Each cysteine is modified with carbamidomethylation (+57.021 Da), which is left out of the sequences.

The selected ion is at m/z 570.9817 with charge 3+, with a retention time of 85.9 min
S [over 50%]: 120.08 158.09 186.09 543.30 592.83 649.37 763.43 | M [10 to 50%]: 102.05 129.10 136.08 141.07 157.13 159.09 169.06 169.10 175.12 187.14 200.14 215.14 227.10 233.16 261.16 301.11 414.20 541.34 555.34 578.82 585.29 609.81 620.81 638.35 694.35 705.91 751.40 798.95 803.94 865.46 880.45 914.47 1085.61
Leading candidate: NADILVAAVGRPEMVR
Certainty: 90%
Precursor error: -0.8 ppm
Assignments: 102.05: imm E | 158.09: a2 | 169.06: b2-NH3 | 175.12: y1 | 186.09: b2 | 227.10: internal PE | 301.11: b3 | 414.20: b4 | 543.30: y10^2+ | 592.83: y11^2+ | 649.37: y12^2+ | 705.91: y13^2+ | 751.40: b8-NH3 | 763.43: y14^2+ | 798.95: y15^2+

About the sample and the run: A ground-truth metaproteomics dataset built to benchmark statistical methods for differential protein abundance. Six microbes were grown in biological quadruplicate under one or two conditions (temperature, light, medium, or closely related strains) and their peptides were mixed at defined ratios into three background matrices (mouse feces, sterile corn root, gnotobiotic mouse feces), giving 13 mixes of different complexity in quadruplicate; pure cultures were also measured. The sample was digested using trypsin. Fragment spectra were generated by HCD and measured on Orbitrap Exploris 480.